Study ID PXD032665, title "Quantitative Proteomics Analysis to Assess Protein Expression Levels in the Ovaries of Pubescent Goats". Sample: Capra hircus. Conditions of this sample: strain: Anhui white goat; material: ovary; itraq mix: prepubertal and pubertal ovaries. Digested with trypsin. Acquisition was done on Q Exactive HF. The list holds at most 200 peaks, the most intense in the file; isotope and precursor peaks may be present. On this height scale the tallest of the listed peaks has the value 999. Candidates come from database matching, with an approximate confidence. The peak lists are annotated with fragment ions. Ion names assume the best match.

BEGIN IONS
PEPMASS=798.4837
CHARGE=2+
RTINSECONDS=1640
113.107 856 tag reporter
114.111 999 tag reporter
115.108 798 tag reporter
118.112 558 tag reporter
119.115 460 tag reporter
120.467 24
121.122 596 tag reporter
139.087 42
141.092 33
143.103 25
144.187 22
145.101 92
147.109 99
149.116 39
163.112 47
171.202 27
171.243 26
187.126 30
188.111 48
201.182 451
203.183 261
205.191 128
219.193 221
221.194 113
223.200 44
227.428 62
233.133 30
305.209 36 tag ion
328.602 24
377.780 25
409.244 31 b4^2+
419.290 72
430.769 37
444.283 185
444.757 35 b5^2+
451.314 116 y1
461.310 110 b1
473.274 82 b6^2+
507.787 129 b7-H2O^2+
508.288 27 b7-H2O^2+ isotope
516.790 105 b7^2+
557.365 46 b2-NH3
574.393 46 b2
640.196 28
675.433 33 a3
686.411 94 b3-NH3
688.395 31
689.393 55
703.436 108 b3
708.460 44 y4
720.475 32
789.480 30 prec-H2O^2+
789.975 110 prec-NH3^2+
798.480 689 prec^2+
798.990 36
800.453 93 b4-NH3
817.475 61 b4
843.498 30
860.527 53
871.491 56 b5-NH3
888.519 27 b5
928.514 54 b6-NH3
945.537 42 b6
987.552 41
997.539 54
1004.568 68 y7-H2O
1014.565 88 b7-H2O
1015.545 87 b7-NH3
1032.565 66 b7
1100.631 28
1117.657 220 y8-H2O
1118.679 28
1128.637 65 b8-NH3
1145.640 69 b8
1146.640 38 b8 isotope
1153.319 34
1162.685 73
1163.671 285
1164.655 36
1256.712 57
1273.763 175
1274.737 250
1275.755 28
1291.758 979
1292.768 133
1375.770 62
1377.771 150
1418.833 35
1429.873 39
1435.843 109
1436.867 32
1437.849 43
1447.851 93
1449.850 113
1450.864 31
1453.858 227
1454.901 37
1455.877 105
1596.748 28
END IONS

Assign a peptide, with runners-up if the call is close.
1. (+304.21)-RLENAGSLK(+304.21) (almost certain)

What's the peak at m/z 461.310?
The signal at m/z 461.310 corresponds to b1, namely the first residue (R), charge 1+.

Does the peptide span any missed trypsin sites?
The number of missed sites is 1: after R1.